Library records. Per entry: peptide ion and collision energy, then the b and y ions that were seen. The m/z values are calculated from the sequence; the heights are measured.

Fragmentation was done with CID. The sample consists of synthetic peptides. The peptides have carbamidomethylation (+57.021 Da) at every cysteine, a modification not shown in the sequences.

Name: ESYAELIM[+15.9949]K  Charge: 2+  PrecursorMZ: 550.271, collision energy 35
217.0819, 188 [b2]; 294.1482, 2444 [y2]; 325.1831, 14 [y5(2+)];
360.7017, 143 [y6(2+)]; 380.1452, 211 [b3]; 407.2323, 3625 [y3];
442.2333, 1934 [y7(2+)]; 451.1823, 351 [b4]; 485.7493, 217 [y8(2+)];
520.3163, 10000 [y4]; 580.2249, 248 [b5]; 649.3589, 5371 [y5];
693.3090, 317 [b6]; 720.3961, 2549 [y6]; 806.3931, 205 [b7];
883.4594, 1237 [y7]; 953.4285, 484 [b8]; 970.4914, 75 [y8]

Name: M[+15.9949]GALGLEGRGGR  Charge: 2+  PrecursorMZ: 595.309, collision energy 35
175.1190, 547 [y1]; 205.0641, 2316 [b2]; 232.1404, 365 [y2];
276.1013, 3093 [b3]; 289.1619, 2004 [y3]; 316.1672, 445 [y6(2+)];
372.7092, 340 [y7(2+)]; 389.1853, 690 [b4]; 401.2199, 1980 [y8(2+)];
445.2630, 356 [y4]; 446.2068, 869 [b5]; 451.2317, 407 [b9(2+)];
457.7620, 1598 [y9(2+)]; 479.7424, 451 [b10(2+)]; 493.2805, 3008 [y10(2+)];
502.2845, 10000 [y5]; 508.2531, 1005 [b11(2+)]; 521.7913, 2496 [y11(2+)];
559.2908, 1302 [b6]; 631.3270, 1272 [y6]; 688.3334, 2649 [b7];
744.4111, 720 [y7]; 745.3549, 445 [b8]; 801.4326, 2080 [y8];
901.4560, 1283 [b9]; 914.5167, 1523 [y9]; 958.4775, 225 [b10];
985.5538, 140 [y10]; 1015.4990, 1307 [b11]; 1042.5752, 511 [y11]

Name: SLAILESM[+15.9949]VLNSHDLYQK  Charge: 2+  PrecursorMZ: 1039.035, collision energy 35
385.2445, 621 [b4]; 438.2347, 1252 [y3]; 498.3286, 465 [b5];
551.3188, 3254 [y4]; 559.2855, 318 [y9(2+)]; 627.3712, 1409 [b6];
666.3457, 3948 [y5]; 682.3373, 1124 [y11(2+)]; 706.3661, 73 [b13(2+)];
714.4033, 938 [b7]; 725.8534, 551 [y12(2+)]; 763.8796, 499 [b14(2+)];
790.3747, 1738 [y13(2+)]; 803.4046, 1536 [y6]; 820.4216, 1376 [b15(2+)];
846.9167, 3481 [y14(2+)]; 861.4387, 1093 [b8]; 890.4366, 5039 [y7];
903.4587, 2225 [y15(2+)]; 938.9773, 3123 [y16(2+)]; 960.5070, 2091 [b9];
965.9826, 1273 [b17(2+)]; 995.5193, 1534 [y17(2+)]; 1004.4796, 10000 [y8];
1073.5911, 803 [b10]; 1117.5636, 8521 [y9]; 1187.6340, 1478 [b11];
1216.6321, 3364 [y10]; 1274.6660, 1027 [b12]; 1363.6675, 3044 [y11];
1411.7250, 1659 [b13]; 1450.6995, 6030 [y12]; 1526.7520, 2295 [b14];
1579.7421, 4189 [y13]; 1639.8359, 2722 [b15]; 1692.8262, 2031 [y14];
1802.8993, 1964 [b16]; 1930.9579, 1949 [b17]

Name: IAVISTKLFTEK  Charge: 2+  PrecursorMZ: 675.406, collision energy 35
276.1554, 246 [y2]; 284.1969, 2495 [b3]; 377.2031, 994 [y3];
383.2289, 114 [y6(2+)]; 397.2809, 753 [b4]; 413.7735, 24 [b8(2+)];
477.2687, 836 [y8(2+)]; 484.3130, 127 [b5]; 487.3077, 84 [b9(2+)];
524.2715, 2073 [y4]; 533.8108, 3413 [y9(2+)]; 583.3450, 7495 [y10(2+)];
585.3607, 285 [b6]; 602.3528, 212 [b11(2+)]; 618.8635, 5186 [y11(2+)];
637.3555, 2830 [y5]; 713.4556, 492 [b7]; 765.4505, 1488 [y6];
826.5397, 1187 [b8]; 866.4982, 2888 [y7]; 953.5302, 10000 [y8];
973.6081, 1165 [b9]; 1066.6143, 4426 [y9]; 1074.6558, 366 [b10];
1165.6827, 1193 [y10]; 1203.6984, 668 [b11]; 1236.7198, 169 [y11]